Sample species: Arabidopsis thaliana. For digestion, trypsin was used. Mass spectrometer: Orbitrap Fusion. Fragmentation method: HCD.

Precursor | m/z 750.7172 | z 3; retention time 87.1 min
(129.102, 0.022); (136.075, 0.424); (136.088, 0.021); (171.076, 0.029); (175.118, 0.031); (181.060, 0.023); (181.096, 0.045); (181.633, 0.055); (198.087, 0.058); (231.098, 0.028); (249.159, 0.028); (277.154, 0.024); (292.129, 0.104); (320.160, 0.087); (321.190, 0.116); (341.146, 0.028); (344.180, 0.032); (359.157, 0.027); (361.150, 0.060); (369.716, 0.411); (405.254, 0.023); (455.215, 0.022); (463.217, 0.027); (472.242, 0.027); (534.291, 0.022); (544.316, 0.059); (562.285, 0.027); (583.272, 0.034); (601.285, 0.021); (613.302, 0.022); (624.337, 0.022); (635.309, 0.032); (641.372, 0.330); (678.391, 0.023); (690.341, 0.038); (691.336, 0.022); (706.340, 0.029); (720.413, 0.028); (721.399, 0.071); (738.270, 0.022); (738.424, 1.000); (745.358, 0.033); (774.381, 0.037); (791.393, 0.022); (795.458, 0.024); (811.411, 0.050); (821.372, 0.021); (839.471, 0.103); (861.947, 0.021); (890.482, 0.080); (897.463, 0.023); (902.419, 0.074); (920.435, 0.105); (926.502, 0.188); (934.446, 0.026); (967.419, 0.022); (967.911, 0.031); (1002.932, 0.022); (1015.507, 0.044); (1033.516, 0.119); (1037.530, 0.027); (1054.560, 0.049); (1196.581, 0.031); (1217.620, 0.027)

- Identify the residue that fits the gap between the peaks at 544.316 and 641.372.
  The gap is 97.056, which matches proline (P), residue mass 97.053.

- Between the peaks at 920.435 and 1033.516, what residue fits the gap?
  The peaks are 113.081 apart, matching leucine or isoleucine (L/I) with residue mass 113.084.

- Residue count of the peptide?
  20 residues in total.

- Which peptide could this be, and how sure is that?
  {"VGYLEQTEIYQSTPPGLQAR": 0.99}

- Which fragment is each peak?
  738.424 (y(7)); 136.075 (imm Y); 369.716 (y(7)(2+)); 641.372 (y(6)); 926.502 (y(9)); 1033.516 (b(9)); 321.190 (y(6)(2+)); 920.435 (b(8)); 292.129 (internal YQ); 839.471 (y(8)); 320.160 (b(3)); 902.419 (b(8)-18); 721.399 (y(7)-17); 544.316 (y(5)); 1054.560 (y(10)); 1015.507 (b(9)-18); 690.341 (b(6)); 344.180 (internal TEI); 1196.581 (b(10)); 175.118 (y(1)); 341.146 (internal EQT-18); 249.159 (internal YL-28); 231.098 (internal TE); 472.242 (internal LEQT); 1037.530 (y(10)-17); 463.217 (internal GYLE); 562.285 (b(5)); 1217.620 (y(11)); 359.157 (internal EQT); 277.154 (internal YL); 129.102 (a(2)); 791.393 (b(7)); 534.291 (a(5))

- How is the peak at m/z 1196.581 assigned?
  Peak m/z 1196.581 -> b(10): the first 10 residues (VGYLEQTEIY), charge 1+.

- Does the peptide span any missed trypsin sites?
  No, none.